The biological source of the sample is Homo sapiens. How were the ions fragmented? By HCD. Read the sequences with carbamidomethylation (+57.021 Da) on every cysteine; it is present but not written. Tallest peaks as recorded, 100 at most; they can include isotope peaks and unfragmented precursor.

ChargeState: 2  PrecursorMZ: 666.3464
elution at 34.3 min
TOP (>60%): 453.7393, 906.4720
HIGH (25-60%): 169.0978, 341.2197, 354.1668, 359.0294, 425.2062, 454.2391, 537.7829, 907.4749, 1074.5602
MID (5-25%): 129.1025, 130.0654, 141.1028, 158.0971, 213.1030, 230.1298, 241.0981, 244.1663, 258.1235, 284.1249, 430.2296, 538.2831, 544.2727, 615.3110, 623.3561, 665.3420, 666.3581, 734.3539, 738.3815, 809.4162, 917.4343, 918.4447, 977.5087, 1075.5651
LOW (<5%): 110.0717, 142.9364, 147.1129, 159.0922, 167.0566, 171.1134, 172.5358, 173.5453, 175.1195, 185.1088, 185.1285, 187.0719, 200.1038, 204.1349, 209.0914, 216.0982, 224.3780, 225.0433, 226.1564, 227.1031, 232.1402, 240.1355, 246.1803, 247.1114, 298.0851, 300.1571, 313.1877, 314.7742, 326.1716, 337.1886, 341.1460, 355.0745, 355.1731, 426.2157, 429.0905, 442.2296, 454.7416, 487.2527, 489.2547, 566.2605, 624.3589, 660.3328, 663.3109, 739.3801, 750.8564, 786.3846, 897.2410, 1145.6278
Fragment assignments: 129.1025 (y1-H2O); 141.1028 (internal AP-CO); 147.1129 (y1); 159.0922 (W immonium); 169.0978 (internal AP); 187.0719 (internal AD); 226.1564 (y2-H2O); 230.1298 (a2); 240.1355 (internal APA); 244.1663 (y2); 258.1235 (b2); 284.1249 (internal PAD); 337.1886 (internal APAP); 341.1460 (internal PADG); 341.2197 (y3); 426.2157 (b4); 453.7393 (y9^2); 454.2391 (y9^2 13C); 454.7416 (y9^2 13C2); 489.2547 (y10^2); 537.7829 (y11^2); 538.2831 (y11^2 13C); 566.2605 (internal PADGPQ); 623.3561 (y6); 624.3589 (y6 13C); 738.3815 (y7); 739.3801 (y7 13C); 809.4162 (y8); 906.4720 (y9); 907.4749 (y9 13C); 977.5087 (y10); 1074.5602 (y11); 1075.5651 (y11 13C)
Shortlist:
* WAPAPADGPQPPK, 99%
Modifications: none
Mass error: +8.5 ppm
Protein's organism: Homo sapiens
Measured neutral mass: 1330.678 Da
Residues the ladder does not order: W1-A2, G8-Q10